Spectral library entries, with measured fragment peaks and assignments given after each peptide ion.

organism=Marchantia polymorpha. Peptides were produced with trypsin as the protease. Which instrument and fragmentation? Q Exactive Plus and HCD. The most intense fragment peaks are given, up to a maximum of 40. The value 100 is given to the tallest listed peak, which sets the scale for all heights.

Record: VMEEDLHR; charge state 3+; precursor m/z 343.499
102.055,19.6 = imm(E)
104.053,100.0 = imm(M)
105.066,12.7
110.071,26.8 = imm(H)
110.096,12.2
129.102,38.0
155.117,94.2
156.593,19.8 = y2++
157.133,13.8
175.119,96.3 = y1
188.074,33.8
195.077,11.8
203.121,60.6 = a2
213.086,10.1
213.134,27.2 = y3++
216.097,28.3
231.096,12.1
233.095,61.3 = ME-CO internal
241.081,16.9
261.089,29.3 = ME internal
312.177,78.7 = y2
326.164,15.8 = y5-H2O++
356.107,10.0
381.678,10.0
390.684,64.1 = y6-H2O++
425.260,64.6 = y3
432.256,10.3
464.293,23.6
465.209,10.8 = y7++
484.322,26.2
485.326,27.0
503.293,16.6
540.288,56.4 = y4
574.330,15.2
613.421,15.7
651.319,13.4 = y5-H2O
669.330,92.6 = y5
712.485,14.0
780.358,12.1 = y6-H2O
798.374,64.0 = y6
Reliability: almost certain

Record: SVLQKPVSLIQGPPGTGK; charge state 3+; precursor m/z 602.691
101.071,23.2 = imm(Q)
120.081,33.6
127.086,16.2 = GP-CO internal
129.102,43.1 = y1-H2O
130.065,14.3
136.076,26.2
147.112,13.2 = y1
155.081,14.9 = GP internal
159.113,63.5 = a2
169.133,14.0
175.119,22.8
186.087,12.2 = QG internal
187.107,38.6 = b2
201.123,11.7 = SL internal
242.149,29.8 = LQ internal
288.202,32.1
344.195,13.2 = y4-H2O
362.193,33.0 = y8-H2O++
459.254,22.6 = y5
501.768,11.6
512.261,12.7
525.337,14.3
556.307,59.7 = y6
596.330,18.3
596.667,32.8
613.330,100.0 = y7
686.383,31.0
703.361,13.1
723.373,16.6 = y8-H2O
724.362,59.1 = y8-NH3
741.390,40.6 = y8
766.477,18.2
776.400,13.6
779.401,15.8
804.476,17.5
821.477,12.9 = b8-H2O
839.490,17.3 = b8
854.466,12.4 = y9
952.579,44.3 = b9
1250.694,12.2 = y13
Reliability: almost certain